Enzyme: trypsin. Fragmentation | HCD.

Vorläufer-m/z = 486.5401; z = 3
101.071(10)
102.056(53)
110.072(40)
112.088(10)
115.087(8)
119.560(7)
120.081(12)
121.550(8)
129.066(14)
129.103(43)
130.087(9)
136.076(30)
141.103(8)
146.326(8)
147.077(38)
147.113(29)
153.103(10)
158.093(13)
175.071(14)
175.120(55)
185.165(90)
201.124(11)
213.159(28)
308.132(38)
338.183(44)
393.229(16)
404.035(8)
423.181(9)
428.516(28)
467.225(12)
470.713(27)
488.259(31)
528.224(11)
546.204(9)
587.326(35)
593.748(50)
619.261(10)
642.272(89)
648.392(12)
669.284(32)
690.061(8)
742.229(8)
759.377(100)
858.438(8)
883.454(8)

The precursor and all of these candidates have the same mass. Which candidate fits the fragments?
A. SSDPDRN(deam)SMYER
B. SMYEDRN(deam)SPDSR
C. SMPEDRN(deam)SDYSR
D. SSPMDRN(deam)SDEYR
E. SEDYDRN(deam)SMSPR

D

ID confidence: 99%
Peak annotations:
642.272 y10++
175.120 y1
102.056 E immonium
593.748 y9++
338.183 y2
147.077 a2
669.284 y5
136.076 Y immonium
428.516 y10+++
470.713 y7++
175.071 b2
158.093 y1-NH3
467.225 y3
528.224 y8++
112.088 R-NH3 immonium